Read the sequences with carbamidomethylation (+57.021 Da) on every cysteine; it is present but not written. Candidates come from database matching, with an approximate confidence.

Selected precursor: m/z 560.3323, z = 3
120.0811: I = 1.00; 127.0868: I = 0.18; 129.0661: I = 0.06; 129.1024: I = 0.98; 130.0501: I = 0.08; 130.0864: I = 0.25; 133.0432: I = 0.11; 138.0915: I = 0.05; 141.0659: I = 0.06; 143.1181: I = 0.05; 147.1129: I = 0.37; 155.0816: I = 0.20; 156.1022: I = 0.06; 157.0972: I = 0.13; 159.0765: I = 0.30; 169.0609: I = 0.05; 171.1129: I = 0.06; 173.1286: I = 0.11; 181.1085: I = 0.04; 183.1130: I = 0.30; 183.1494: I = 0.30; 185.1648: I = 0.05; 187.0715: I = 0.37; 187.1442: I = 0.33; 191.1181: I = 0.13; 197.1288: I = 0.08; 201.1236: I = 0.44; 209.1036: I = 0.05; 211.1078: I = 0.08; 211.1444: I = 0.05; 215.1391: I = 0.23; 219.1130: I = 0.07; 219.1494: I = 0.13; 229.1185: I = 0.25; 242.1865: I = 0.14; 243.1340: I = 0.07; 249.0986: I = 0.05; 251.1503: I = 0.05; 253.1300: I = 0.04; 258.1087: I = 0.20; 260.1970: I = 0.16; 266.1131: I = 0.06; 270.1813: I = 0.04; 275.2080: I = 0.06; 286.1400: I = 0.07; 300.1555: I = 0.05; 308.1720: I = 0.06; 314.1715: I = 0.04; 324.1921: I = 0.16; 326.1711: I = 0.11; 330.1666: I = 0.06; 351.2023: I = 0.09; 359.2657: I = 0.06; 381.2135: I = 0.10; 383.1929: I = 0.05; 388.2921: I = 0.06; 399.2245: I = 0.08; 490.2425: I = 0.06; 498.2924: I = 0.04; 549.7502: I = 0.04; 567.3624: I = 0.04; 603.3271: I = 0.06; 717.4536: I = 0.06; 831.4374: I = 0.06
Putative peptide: EIQHLLDLSLELKK (fairly confident)
PTMs: none | Theoretical neutral mass: 1677.9665 Da | Precursor error: +5.1 ppm | Intensity explained: 25% | Stretches of unproven order: E1-I2, Q3-L8, S9-E11
Labelled peaks:
120.0811: I = 1.00 ?; 127.0868: I = 0.18 ?; 129.0661: I = 0.06 ?; 129.1024: I = 0.98 y1-18; 130.0501: I = 0.08 ?; 130.0864: I = 0.25 y1-17; 133.0432: I = 0.11 ?; 138.0915: I = 0.05 ?; 141.0659: I = 0.06 ?; 143.1181: I = 0.05 ?; 147.1129: I = 0.37 y1; 155.0816: I = 0.20 ?; 156.1022: I = 0.06 ?; 157.0972: I = 0.13 ?; 159.0765: I = 0.30 ?; 169.0609: I = 0.05 ?; 171.1129: I = 0.06 ?; 173.1286: I = 0.11 ?; 181.1085: I = 0.04 ?; 183.1130: I = 0.30 ?; 183.1494: I = 0.30 ?; 185.1648: I = 0.05 ?; 187.0715: I = 0.37 ?; 187.1442: I = 0.33 ?; 191.1181: I = 0.13 ?; 197.1288: I = 0.08 ?; 201.1236: I = 0.44 ?; 209.1036: I = 0.05 ?; 211.1078: I = 0.08 ?; 211.1444: I = 0.05 ?; 215.1391: I = 0.23 a2; 219.1130: I = 0.07 ?; 219.1494: I = 0.13 ?; 229.1185: I = 0.25 ?; 242.1865: I = 0.14 ?; 243.1340: I = 0.07 b2; 249.0986: I = 0.05 ?; 251.1503: I = 0.05 ?; 253.1300: I = 0.04 ?; 258.1087: I = 0.20 ?; 260.1970: I = 0.16 ?; 266.1131: I = 0.06 ?; 270.1813: I = 0.04 ?; 275.2080: I = 0.06 y2; 286.1400: I = 0.07 ?; 300.1555: I = 0.05 ?; 308.1720: I = 0.06 ?; 314.1715: I = 0.04 ?; 324.1921: I = 0.16 ?; 326.1711: I = 0.11 ?; 330.1666: I = 0.06 ?; 351.2023: I = 0.09 ?; 359.2657: I = 0.06 ?; 381.2135: I = 0.10 ?; 383.1929: I = 0.05 ?; 388.2921: I = 0.06 y3; 399.2245: I = 0.08 ?; 490.2425: I = 0.06 b4-18; 498.2924: I = 0.04 ?; 549.7502: I = 0.04 ?; 567.3624: I = 0.04 ?; 603.3271: I = 0.06 b5-18; 717.4536: I = 0.06 y6; 831.4374: I = 0.06 b7-18

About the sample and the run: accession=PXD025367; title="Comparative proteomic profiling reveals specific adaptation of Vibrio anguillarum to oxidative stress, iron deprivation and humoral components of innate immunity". The specimen is from Vibrio anguillarum. Proteins were digested with trypsin. The spectra come from Q Exactive, and fragmentation was by HCD.